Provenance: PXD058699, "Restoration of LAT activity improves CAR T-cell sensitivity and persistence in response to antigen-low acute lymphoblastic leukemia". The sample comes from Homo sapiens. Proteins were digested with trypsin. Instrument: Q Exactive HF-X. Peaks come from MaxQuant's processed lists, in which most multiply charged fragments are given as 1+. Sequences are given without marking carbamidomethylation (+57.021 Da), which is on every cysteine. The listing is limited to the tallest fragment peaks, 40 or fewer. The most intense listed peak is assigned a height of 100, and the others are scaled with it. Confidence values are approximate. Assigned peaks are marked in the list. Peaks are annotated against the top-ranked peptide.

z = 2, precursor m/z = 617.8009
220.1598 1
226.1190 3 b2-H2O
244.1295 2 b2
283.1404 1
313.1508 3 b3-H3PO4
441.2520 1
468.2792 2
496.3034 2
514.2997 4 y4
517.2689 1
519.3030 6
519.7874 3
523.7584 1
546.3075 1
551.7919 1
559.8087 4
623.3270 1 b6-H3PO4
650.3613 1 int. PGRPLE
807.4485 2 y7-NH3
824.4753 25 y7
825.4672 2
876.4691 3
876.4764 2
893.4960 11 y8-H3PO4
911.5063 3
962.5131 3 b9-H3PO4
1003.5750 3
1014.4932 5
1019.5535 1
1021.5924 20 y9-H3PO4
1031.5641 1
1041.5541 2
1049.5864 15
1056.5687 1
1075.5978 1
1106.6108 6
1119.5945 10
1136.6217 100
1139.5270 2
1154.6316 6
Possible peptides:
1) DKS[Phospho]PGRPLER [almost certain, 99%]
Modified residues: phosphorylation on S3; Molecular formula: C48H84N17O19P; Monoisotopic mass: 1233.5867 Da; Error: +0.4 ppm; Explained intensity: 29%; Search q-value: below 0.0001; Protein match: Citron Rho-interacting kinase (CIT, O14578); Location: 1969-1978; Protein's organism: Homo sapiens; Neutral mass: 1233.587 Da